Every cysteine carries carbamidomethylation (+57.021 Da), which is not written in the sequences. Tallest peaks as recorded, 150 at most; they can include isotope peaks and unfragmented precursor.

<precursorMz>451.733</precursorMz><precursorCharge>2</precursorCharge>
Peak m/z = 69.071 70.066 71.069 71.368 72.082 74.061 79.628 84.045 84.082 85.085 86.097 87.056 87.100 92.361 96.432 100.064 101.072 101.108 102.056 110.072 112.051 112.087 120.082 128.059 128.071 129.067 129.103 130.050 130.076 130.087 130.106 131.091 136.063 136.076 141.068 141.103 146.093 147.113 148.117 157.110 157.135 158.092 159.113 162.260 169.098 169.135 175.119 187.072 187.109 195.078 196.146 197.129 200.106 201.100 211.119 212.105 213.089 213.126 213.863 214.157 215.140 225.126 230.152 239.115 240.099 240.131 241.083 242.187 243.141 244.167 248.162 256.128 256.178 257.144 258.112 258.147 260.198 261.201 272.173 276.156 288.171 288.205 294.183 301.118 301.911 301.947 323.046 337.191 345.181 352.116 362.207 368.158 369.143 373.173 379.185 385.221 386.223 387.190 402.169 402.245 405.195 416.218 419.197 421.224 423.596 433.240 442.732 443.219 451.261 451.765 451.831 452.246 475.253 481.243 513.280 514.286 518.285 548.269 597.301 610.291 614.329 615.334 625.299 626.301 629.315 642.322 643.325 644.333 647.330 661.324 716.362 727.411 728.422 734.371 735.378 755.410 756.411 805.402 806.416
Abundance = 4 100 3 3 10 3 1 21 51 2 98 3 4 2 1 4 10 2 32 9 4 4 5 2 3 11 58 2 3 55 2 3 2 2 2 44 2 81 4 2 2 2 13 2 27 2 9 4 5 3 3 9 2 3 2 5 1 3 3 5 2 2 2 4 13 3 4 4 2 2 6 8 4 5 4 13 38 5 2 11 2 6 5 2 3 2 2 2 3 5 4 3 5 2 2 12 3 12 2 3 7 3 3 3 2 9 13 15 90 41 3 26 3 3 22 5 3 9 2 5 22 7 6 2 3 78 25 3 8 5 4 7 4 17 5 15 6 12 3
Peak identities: imm(P) 70.066, imm(P) iso1 71.069, imm(V) 72.082, imm(T) 74.061, imm(K-17) 84.082, imm(K-17) iso1 85.085, imm(N) 87.056, imm(K) 101.108, y1-18 129.103, y1-17 130.087, y1-17 iso1 131.091, a2 141.103, y1 147.113, y1 iso1 148.117, b2 169.098, y2-18 230.152, y2 248.162, b3 256.128, int(ASV) 258.147, int(DAN) 301.118, b4-18 337.191, y3-17 345.181, y3 362.207, int(ASVD) 373.173, y4-17 416.218, y4 433.240, precursor-18^2+ 442.732, precursor-17^2+ 443.219, y5 548.269, y6-18 629.315, y6 647.330, y7-18 716.362, y7 734.371, y7 iso1 735.378, y8 805.402
Candidate peptides:
#1 PASVDANTK (confidence 0.99)
Mods: none; Share of listed intensity explained: 40%; Bond coverage: 8 of 8; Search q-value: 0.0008; Organism: Homo sapiens; Neutral mass: 901.451 Da; Order taken from the database: none

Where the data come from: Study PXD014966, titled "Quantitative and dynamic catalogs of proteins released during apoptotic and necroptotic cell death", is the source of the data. This sample is of Homo sapiens origin. Conditions of this sample: time: 3 h; method: label-free. The proteins were cleaved with trypsin. Fragmentation = HCD.